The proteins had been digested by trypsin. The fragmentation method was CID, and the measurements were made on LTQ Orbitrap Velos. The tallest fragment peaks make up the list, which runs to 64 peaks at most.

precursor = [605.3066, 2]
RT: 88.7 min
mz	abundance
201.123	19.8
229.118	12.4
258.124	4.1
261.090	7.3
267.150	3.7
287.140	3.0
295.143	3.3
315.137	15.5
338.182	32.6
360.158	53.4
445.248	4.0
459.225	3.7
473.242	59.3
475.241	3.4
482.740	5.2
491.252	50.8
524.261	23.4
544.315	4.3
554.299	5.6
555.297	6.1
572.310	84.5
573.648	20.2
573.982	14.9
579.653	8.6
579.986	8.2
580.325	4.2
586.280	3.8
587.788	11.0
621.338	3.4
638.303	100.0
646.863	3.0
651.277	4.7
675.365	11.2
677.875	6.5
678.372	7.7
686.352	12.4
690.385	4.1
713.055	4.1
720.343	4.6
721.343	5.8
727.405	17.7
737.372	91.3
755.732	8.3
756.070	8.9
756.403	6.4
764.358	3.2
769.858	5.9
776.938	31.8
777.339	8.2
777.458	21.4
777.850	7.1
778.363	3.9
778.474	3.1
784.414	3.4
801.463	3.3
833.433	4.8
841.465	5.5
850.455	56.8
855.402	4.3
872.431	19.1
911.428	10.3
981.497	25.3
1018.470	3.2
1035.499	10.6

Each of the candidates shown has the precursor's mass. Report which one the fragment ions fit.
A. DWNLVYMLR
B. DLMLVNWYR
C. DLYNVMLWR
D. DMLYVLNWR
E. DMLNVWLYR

DLMLVNWYR, listed as B.

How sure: high
Peak identities: a2 (201.123) | b2 (229.118) | y2 (338.182) | b3 (360.158) | a4 (445.248) | b4 (473.242) | y7-NH3 2+ (482.740) | y7 2+ (491.252) | y3 (524.261) | a5 (544.315) | b5-H2O (554.299) | b5 (572.310) | y4 (638.303) | b6 (686.352) | y5-NH3 (720.343) | y5 (737.372) | y6-NH3 (833.433) | y6 (850.455) | b7-NH3 (855.402) | b7 (872.431) | y7 (981.497) | b8-NH3 (1018.470) | b8 (1035.499)